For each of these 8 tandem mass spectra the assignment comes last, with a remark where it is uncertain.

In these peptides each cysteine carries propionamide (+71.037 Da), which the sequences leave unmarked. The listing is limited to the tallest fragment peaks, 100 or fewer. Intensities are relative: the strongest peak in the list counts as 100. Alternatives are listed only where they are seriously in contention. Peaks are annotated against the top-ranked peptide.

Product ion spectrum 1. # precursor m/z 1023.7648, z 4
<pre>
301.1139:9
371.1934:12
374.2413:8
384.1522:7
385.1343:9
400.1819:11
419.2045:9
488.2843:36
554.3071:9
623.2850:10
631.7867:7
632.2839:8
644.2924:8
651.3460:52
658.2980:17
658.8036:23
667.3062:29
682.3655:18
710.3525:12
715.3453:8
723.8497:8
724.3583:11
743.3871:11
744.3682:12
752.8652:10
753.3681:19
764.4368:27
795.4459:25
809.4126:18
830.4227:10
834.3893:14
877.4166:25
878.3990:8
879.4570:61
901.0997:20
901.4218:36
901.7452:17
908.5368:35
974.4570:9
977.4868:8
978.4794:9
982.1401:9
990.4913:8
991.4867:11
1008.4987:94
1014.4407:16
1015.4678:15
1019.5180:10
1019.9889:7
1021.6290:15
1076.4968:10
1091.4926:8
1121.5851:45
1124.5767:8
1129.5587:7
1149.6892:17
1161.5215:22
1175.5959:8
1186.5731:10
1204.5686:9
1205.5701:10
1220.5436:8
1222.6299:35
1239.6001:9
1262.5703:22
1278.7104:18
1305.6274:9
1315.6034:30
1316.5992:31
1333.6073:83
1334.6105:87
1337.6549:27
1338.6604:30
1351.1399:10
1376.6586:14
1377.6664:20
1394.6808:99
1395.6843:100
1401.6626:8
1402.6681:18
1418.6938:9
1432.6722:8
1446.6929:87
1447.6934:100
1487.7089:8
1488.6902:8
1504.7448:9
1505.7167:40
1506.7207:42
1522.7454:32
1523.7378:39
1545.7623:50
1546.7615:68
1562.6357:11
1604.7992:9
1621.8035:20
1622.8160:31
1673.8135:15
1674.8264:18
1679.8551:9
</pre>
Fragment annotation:
y12+++	488.2843
y7	908.5368
b22++	1315.6034
b22+++	877.4166
y6	795.4459
b23+++	901.0997
y5	682.3655
y10	1278.7104
y9	1149.6892
y8	1021.6290
b21+++	834.3893
y24+++	991.4867
b23++	1351.1399
prec-NH3++++	1019.5180
b20++	1186.5731
y4	554.3071
b18+++	715.3453
Possible sequences:
1) KPCPVQIVLAHEDDHNFELDEEALEQILLQEHIR (90%)

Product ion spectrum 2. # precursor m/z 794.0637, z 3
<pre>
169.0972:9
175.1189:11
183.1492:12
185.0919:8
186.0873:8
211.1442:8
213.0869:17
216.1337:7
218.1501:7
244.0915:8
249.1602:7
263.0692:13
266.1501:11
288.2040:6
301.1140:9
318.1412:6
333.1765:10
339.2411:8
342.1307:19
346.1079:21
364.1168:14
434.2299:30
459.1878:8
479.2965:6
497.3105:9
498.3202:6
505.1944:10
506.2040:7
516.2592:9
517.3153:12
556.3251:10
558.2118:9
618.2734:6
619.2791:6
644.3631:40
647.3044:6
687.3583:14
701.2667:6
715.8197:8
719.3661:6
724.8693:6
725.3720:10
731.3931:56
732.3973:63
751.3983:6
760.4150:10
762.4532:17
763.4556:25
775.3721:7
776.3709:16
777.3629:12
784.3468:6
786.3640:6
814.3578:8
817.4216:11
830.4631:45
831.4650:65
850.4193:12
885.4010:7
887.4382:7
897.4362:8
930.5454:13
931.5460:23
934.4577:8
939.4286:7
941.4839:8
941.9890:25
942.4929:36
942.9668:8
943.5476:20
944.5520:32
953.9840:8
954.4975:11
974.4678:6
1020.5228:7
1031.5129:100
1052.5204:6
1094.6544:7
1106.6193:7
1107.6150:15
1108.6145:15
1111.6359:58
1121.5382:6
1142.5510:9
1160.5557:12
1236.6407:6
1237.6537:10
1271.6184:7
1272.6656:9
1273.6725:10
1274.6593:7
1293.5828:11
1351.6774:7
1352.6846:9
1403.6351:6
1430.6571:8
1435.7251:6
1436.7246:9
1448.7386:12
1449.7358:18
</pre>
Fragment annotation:
y5	687.3583
y11	1293.5828
y1	175.1189
y16++	953.9840
y15++	897.4362
y12	1430.6571
y12++	715.8197
y7	887.4382
y9	1121.5382
y13++	784.3468
y11++	647.3044
y8	974.4678
y18-NH3++	1052.5204
Possible sequences:
1) SGDTLLLLHHGDFSAEEVFHR (90%)

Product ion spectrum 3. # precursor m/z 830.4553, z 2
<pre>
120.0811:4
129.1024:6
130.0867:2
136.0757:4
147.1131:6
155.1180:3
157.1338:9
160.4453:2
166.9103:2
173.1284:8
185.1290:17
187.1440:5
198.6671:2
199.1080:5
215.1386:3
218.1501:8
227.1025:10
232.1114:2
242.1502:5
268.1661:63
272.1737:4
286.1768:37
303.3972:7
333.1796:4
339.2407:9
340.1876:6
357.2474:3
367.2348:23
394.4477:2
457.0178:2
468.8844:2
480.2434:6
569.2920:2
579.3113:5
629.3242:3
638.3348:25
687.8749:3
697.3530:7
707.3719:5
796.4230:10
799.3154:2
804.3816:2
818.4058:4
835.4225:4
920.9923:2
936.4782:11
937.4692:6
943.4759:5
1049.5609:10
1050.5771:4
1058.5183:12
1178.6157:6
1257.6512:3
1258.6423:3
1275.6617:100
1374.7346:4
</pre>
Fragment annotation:
y11	1275.6617
b3-H2O	268.1661
b3	286.1768
y11++	638.3348
b4-H2O	367.2348
b2	185.1290
y8	936.4782
y9	1049.5609
int. PE	227.1025
a2	157.1338
y2	218.1501
int. PELTQQ	697.3530
y4	480.2434
y1-H2O	129.1024
y10	1178.6157
int. PEL	340.1876
y1	147.1131
int. LT-CO	187.1440
y6	707.3719
y5	579.3113
int. PE-CO	199.1080
y3	333.1796
y12	1374.7346
y7-NH3	818.4058
y7	835.4225
imm F	120.0811
y11-H2O++	629.3242
int. LT	215.1386
y12++	687.8749
y11-NH3	1258.6423
y11-H2O	1257.6512
int. PELTQ	569.2920
y1-NH3	130.0867
Possible sequences:
1) ALTVPELTQQVFDAK (99%)

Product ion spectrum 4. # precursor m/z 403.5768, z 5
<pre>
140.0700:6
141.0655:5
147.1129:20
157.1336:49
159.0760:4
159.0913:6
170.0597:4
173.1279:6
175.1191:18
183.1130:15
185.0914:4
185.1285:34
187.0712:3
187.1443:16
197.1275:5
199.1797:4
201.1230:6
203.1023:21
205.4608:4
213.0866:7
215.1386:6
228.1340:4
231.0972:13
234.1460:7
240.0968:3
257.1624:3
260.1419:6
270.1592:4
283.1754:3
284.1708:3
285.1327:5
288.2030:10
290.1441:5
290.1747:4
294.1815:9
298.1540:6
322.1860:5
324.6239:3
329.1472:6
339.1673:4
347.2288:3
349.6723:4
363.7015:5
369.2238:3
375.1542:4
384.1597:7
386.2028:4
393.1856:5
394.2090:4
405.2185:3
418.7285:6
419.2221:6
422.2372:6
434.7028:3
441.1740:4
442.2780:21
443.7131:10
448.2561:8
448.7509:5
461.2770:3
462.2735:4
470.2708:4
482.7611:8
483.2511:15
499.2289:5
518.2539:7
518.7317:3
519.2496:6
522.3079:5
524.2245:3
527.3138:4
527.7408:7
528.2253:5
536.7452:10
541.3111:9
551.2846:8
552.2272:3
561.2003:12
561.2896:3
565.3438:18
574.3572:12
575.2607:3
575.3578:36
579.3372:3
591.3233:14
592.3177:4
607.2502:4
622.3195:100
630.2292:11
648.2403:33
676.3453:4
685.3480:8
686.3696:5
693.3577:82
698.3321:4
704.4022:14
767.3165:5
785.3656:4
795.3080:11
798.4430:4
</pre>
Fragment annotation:
b5	648.2403
y1	147.1129
b4	561.2003
b6	795.3080
b5-H2O	630.2292
y7++	443.7131
y9++	536.7452
y9-H2O++	527.7408
y6++	393.1856
y9-NH3++	528.2253
a6	767.3165
y8-H2O++	499.2289
y5++	349.6723
y5	698.3321
y6	785.3656
y7-H2O++	434.7028
y2	284.1708
b5++	324.6239
Possible sequences:
1) CRDDSFFGETSHNYHK (99%)

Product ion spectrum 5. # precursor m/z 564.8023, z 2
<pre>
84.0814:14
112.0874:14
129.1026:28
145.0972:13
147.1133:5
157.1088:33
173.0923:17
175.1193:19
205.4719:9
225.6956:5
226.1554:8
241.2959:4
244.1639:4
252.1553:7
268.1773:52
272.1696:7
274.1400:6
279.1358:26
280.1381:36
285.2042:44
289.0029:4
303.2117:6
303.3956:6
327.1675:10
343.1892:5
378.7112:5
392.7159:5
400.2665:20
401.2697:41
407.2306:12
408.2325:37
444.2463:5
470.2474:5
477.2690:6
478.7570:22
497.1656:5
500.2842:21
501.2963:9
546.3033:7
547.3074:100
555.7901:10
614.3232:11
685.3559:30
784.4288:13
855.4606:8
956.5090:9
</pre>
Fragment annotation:
y2-H2O	285.2042
y1-H2O	157.1088
y5	685.3559
y8++	478.7570
y1	175.1193
b2	173.0923
imm R-NH3	112.0874
imm K-NH3	84.0814
y6	784.4288
a2	145.0972
y4	614.3232
prec-H2O++	555.7901
b4-H2O	327.1675
y8	956.5090
y7	855.4606
y2	303.2117
b3	274.1400
y8-NH3++	470.2474
b5	444.2463
y6++	392.7159
Possible sequences:
1) TATAVAHCKR (99%)

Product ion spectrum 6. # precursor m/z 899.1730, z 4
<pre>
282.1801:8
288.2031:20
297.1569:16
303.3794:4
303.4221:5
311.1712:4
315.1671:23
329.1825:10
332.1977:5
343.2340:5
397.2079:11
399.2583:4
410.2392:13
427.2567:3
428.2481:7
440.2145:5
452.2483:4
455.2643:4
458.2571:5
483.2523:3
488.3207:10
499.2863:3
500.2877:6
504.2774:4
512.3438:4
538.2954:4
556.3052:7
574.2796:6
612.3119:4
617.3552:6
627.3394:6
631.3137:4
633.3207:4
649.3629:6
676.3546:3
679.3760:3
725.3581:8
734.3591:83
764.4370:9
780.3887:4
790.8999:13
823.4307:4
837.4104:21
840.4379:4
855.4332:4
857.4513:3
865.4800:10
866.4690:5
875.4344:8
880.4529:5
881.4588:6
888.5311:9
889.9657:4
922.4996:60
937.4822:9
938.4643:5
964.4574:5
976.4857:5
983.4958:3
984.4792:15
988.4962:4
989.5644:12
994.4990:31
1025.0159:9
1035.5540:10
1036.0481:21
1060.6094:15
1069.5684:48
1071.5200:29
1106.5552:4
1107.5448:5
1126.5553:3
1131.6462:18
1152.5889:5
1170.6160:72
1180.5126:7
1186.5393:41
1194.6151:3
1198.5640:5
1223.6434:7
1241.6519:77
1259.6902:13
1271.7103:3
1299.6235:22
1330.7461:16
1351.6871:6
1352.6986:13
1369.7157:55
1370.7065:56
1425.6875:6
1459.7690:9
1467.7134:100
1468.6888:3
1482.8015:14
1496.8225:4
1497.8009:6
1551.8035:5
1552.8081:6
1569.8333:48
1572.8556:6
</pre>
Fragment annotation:
y12	994.4990
y11	937.4822
y12-H2O	976.4857
prec+++	1198.5640
y10	880.4529
y15++	633.3207
y23-H2O++	988.4962
y4	452.2483
y9	823.4307
y7	679.3760
y14	1194.6151
Possible sequences:
1) VGWFDLSTSGSSFDNGPSSASELASLGGGGSGGLTGFK (60%)

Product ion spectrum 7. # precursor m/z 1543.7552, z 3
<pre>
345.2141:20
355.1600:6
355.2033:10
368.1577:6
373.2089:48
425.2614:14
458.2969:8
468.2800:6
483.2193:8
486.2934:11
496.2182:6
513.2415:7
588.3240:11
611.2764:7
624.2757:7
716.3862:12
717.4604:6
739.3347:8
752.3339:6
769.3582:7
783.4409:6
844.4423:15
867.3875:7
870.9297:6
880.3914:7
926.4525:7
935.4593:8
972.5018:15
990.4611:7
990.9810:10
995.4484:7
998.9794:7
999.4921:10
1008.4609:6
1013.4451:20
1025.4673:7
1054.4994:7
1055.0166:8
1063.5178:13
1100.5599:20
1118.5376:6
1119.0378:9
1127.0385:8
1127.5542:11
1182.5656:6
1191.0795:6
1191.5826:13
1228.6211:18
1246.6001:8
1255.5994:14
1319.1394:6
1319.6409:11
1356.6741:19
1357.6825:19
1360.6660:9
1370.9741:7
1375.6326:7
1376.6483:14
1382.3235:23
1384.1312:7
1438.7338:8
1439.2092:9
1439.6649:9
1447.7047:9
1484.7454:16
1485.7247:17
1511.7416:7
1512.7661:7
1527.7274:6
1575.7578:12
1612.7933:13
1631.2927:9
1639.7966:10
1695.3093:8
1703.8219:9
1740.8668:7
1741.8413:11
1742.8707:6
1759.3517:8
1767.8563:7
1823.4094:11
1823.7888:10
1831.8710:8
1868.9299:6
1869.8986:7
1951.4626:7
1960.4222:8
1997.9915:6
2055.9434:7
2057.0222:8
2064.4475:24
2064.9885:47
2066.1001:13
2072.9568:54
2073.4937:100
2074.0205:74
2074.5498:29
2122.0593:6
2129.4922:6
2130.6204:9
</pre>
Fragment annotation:
b4	373.2089
y8	1100.5599
a4	345.2141
y10 iso1	1357.6825
y10	1356.6741
y9	1228.6211
y11	1484.7454
y7	972.5018
y6	844.4423
y3	425.2614
y12	1612.7933
y18++ iso1	1191.5826
y5	716.3862
b5	486.2934
y20++ iso1	1319.6409
y4	588.3240
b4-H2O	355.2033
y17-NH3++ iso1	1119.0378
y19-NH3++	1246.6001
a5	458.2969
int. PEQQQQ	739.3347
int. PEQQ	483.2193
y17++	1127.0385
y13	1740.8668
y14-NH3++	926.4525
y16-NH3++	1054.4994
y15++	998.9794
int. PEQQQ	611.2764
int. QQQQ	513.2415
y18-NH3++	1182.5656
y18++	1191.0795
y17-NH3++	1118.5376
int. PEQ	355.1600
y20++	1319.1394
y14	1868.9299
y13++	870.9297
b5-H2O	468.2800
Possible sequences:
1) STAILPEQQQQQQQQQQQQQQQQQQQQQQQQQQYHIR (99%)

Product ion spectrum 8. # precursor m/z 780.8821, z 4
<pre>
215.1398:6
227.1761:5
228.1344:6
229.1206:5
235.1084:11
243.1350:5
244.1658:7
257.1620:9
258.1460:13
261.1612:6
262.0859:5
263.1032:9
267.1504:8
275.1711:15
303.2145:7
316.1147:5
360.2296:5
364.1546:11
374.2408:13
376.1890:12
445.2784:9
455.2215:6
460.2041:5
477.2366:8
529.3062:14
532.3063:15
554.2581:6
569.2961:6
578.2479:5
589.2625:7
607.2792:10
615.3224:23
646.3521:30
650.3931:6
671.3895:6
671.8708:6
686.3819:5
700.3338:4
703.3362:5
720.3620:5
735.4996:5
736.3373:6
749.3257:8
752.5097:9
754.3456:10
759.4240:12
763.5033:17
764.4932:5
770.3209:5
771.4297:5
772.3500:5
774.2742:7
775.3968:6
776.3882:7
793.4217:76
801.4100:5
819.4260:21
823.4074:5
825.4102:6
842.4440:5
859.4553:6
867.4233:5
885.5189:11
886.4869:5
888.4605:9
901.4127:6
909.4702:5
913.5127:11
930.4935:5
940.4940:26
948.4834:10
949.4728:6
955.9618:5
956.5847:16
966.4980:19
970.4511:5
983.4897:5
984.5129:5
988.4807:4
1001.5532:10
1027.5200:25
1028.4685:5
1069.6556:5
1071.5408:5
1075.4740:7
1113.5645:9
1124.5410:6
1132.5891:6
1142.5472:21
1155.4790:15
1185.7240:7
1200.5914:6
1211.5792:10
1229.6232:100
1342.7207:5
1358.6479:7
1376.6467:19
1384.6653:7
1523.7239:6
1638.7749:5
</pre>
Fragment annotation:
y10	1229.6232
y13-NH3++	793.4217
y10++	615.3224
b10	1155.4790
y4	529.3062
int. FLI	374.2408
int. DFL	376.1890
y6	759.4240
y8	1001.5532
y7	888.4605
int. TDFL	477.2366
prec-H2O++++	776.3882
y2	303.2145
y9	1132.5891
y14++	859.4553
y11++	671.8708
y8-NH3	984.5129
y11	1342.7207
b6	770.3209
b10++	578.2479
int. EDA	316.1147
Possible sequences:
1) YGWPHEDAAQFTDFLIPMLEMVPEKR (90%)

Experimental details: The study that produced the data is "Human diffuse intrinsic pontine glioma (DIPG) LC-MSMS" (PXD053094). Source organism: Homo sapiens. Digested with trypsin. Instrument = Q Exactive HF; fragmentation = HCD.